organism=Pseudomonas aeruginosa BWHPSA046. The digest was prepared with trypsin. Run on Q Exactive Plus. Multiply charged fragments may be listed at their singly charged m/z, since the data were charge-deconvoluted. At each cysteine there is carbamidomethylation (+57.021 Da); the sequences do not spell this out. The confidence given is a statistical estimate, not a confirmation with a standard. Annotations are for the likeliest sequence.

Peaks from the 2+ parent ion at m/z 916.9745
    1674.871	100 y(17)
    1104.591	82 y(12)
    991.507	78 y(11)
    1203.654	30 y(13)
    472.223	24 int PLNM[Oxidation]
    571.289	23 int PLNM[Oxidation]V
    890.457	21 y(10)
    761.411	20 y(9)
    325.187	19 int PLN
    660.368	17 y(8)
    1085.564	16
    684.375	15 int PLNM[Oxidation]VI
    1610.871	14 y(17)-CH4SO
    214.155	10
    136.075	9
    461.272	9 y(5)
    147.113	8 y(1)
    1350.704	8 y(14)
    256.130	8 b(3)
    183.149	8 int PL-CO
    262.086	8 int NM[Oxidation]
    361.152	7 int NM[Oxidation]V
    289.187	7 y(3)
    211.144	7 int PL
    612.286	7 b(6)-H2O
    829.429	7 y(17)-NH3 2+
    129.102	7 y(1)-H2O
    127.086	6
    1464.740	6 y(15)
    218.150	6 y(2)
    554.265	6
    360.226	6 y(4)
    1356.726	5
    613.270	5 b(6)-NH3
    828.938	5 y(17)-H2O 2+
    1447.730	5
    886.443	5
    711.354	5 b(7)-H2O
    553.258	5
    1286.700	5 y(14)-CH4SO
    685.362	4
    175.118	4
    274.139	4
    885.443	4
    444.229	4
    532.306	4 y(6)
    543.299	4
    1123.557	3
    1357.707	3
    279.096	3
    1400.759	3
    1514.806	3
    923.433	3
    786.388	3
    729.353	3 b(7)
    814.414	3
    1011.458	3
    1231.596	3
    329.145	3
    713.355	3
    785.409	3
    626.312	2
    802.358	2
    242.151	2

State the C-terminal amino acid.
Lysine [K].

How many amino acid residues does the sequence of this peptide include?
19 residues long.

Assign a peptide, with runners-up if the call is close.
SAPLNM[Oxidation]VITETGAATAAAK
Reliability: 99%
Competing matches: n/a

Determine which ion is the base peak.
m/z 1674.871, ion y(17), the last 17 residues (PLNMVITETGAATAAAK), charge 1+.

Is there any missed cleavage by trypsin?
There are none.

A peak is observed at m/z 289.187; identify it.
mz=289.187; ion=y(3); description=the last 3 residues (AAK), charge 1+

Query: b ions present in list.
b3 and b7.